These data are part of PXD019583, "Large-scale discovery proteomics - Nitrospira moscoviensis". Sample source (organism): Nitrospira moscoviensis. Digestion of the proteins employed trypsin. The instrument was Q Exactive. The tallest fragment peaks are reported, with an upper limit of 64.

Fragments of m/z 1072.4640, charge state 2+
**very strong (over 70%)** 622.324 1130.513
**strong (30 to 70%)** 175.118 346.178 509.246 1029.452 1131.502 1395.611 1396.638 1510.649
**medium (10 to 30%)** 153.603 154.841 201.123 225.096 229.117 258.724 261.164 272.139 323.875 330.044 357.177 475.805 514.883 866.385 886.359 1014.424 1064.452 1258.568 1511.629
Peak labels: 175.118 y1 +R, 346.178 y3 +GN, 509.246 y4 +Y, 622.324 y5 +L, 866.385 y7 +ED, 1029.452 y8 +Y, 1130.513 y9 +T, 1258.568 y10 +Q, 1395.611 y11 +H, 1510.649 y12 +D, 229.117 b2 +VE, 357.177 b3 +Q, 886.359 b7, 1014.424 b8 +Q, 272.139 y2-NH3, 201.123 a2
Candidate sequences:
  VEQNYDHQTYEDLYGNR (very strong)
Backbone bonds with an ion: 12 of 16
Measured neutral mass: 2142.913 Da
Stretches of unproven order: V1-E2, N4-Y5, E11-D12, G15-N16